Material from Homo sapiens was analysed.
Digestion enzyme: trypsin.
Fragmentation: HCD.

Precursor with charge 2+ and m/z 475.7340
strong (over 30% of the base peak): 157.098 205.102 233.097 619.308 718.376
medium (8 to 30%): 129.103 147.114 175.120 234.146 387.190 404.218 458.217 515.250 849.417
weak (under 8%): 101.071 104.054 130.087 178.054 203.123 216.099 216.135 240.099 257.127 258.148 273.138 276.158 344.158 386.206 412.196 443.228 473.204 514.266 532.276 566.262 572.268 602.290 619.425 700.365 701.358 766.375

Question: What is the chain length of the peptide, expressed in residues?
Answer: Residues: 8.

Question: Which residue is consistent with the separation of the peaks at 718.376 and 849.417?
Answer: Between the peaks lies a gap of 131.041, matching methionine (M), for which the residue mass is 131.040.

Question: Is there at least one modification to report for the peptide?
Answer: No modifications to list.

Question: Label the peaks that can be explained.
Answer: 147.114 [y1], 276.158 [y2], 404.218 [y3], 532.276 [y4], 619.308 [y5], 718.376 [y6], 849.417 [y7], 233.097 [b2], 129.103 [y1-H2O], 130.087 [y1-NH3], 258.148 [y2-H2O], 386.206 [y3-H2O], 387.190 [y3-NH3], 514.266 [y4-H2O], 515.250 [y4-NH3], 602.290 [y5-NH3], 700.365 [y6-H2O], 701.358 [y6-NH3], 205.102 [a2], 216.099 [int SQ], 257.127 [int QQ], 344.158 [int SQQ], 443.228 [int VSQQ], 473.204 [int SQQE], 101.071 [Imm-Q], 104.054 [Imm-M]

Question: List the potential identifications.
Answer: TMVSQQEK - 99%

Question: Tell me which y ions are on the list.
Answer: y1, y2, y3, y4, y5, y6 and y7.

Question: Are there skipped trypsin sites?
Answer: No.

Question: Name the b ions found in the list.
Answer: b2.

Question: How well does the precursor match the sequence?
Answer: Calculated m/z 475.7342 implies an error of -0.5 ppm.